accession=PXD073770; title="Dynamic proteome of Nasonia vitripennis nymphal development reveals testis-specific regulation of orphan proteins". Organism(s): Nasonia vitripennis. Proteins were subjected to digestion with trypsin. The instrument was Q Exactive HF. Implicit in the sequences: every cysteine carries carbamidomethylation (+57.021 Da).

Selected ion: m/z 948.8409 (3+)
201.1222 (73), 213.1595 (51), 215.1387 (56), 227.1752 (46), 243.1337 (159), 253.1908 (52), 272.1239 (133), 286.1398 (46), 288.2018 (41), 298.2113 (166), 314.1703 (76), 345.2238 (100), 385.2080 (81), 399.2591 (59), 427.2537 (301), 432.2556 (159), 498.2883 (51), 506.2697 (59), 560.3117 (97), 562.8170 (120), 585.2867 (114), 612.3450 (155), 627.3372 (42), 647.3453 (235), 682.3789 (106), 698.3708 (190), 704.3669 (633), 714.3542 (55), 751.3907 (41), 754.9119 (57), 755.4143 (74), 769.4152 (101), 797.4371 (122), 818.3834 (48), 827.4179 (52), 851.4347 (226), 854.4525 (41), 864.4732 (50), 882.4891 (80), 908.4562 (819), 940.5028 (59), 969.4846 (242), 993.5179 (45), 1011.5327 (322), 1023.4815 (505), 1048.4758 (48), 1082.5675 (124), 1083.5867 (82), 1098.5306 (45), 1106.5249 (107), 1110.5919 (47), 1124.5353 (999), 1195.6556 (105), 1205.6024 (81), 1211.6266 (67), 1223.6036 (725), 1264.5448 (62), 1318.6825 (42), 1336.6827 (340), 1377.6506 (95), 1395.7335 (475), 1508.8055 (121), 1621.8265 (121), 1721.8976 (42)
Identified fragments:
y2 +IR	288.2018
y3 +G	345.2238
y4 +S	432.2556
y5 +Q	560.3117
y6 +S	647.3453
y7 +G	704.3669
y8 +F	851.4347
y9 +G	908.4562
y10 +D	1023.4815
y11 +T	1124.5353
y12 +V	1223.6036
y13 +I	1336.6827
y16 +GDI	1621.8265
b3 +IAL	298.2113
b4 +E	427.2537
b7 +PSA	682.3789
b9 +SI	882.4891
b10 +E	1011.5327
b14	1395.7335
b15 +I	1508.8055
y11-H2O	1106.5249
y13-H2O	1318.6825
b8-H2O	751.3907
b9-H2O	864.4732
b10-H2O	993.5179
a4	399.2591
SI internal	201.1222
IV internal	213.1595
LE-CO internal	215.1387
II internal	227.1752
LE internal	243.1337
VGD internal	272.1239
GDI internal	286.1398
ALE internal	314.1703
IVGD internal	385.2080
PSASIE internal	585.2867
Proposed sequence: IALEPSASIEIVGDIIVTDGFGSQSGIR [0.99]
Modifications: none
Elemental formula: C125H206N32O43
Theoretical neutral mass: 2843.4917 Da
Explained intensity: 77%
Bonds covered: 19 of 27
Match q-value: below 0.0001
Taxon: Nasonia vitripennis
Residues the ladder does not order: I1-L3, P5-A7, S8-I9, I11-V12, G13-D14, I27-R28